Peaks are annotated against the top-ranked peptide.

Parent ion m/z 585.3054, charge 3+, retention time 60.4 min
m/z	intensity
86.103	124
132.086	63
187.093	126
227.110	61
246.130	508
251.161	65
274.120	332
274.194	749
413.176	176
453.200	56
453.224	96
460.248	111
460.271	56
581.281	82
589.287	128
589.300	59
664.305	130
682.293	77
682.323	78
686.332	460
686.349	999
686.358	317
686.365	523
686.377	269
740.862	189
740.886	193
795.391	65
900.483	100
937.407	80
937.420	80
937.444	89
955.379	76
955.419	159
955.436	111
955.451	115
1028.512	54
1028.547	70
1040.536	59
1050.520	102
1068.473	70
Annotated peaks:
m/z 274.194: y2
m/z 460.248: y4
m/z 589.300: y5
m/z 686.349: y6
m/z 900.483: y8
m/z 1028.547: y9
m/z 740.886: y13++
m/z 274.120: b2
m/z 589.287: b5
m/z 955.419: b8
m/z 1068.473: b9
m/z 740.862: b13++
m/z 937.420: b8-H2O
m/z 1050.520: b9-H2O
m/z 246.130: a2
m/z 413.176: int(PEAD)
Potential peptides:
1. SWSDLHQTIPEADVR | near certain, 99%
Modifications: none | Error: +29.2 ppm | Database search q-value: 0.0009 | From protein: Peroxidase (Pxd_6, A0A6A4WS95) | Organism: Amphibalanus amphitrite

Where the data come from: The material is from Amphibalanus amphitrite. Experimental condition: material: adhesive (gummy glue). Enzymatic digestion was performed using trypsin. Instrument of acquisition: TripleTOF 5600.